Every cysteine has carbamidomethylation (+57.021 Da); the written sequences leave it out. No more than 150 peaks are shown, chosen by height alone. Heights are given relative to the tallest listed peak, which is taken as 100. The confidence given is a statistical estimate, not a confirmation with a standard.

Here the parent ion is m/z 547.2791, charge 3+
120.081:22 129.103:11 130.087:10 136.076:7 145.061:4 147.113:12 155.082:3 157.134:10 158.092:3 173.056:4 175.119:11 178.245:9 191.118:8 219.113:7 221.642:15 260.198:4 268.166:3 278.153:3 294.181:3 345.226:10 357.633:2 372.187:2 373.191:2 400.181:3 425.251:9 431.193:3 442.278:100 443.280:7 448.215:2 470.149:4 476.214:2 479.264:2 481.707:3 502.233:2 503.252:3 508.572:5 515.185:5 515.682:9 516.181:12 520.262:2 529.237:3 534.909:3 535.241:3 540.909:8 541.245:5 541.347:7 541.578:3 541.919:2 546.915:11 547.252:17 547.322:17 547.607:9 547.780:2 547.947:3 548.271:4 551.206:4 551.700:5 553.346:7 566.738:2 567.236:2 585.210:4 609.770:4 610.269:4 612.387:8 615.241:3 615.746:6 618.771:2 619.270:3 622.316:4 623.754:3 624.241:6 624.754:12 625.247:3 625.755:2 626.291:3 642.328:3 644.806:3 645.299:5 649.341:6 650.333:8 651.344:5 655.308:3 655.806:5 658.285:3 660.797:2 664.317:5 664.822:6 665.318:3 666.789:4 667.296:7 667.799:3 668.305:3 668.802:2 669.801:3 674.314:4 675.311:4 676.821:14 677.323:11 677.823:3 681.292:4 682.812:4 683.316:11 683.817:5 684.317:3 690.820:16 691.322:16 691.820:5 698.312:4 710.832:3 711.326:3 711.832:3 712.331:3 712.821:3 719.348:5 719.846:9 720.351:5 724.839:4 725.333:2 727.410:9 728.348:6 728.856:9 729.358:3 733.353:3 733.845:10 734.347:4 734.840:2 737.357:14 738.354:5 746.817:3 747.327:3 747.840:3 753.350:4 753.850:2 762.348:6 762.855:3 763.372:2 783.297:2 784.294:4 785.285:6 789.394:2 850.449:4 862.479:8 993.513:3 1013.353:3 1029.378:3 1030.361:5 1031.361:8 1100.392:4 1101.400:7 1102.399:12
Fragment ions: no ion series assigned
Peptide: not identified
Measured neutral mass: 1638.815 Da

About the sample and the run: The sample is from Moorella thermoacetica ATCC 39073. Experimental condition: strain: ATCC 39073. Proteolytic enzyme: trypsin. The instrument in this experiment was Orbitrap Fusion Lumos; ions were fragmented by HCD.